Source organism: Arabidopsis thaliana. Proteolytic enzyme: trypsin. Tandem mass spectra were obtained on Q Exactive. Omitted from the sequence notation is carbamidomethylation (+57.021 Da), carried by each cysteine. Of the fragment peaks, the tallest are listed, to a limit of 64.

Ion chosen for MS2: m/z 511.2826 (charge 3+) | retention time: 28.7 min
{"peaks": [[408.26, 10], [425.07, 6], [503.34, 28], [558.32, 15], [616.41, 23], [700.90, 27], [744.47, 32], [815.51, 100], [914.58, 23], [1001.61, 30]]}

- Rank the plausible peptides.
  1. MGDLNSVAQISKLR (very strong, 99%)

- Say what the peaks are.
  408.26 = y7++, 616.41 = y5, 700.90 = y13++, 744.47 = y6, 815.51 = y7, 914.58 = y8, 1001.61 = y9

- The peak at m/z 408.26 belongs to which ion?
  m/z 408.26 is y7++: the last 7 residues (AQISKLR), charge 2+.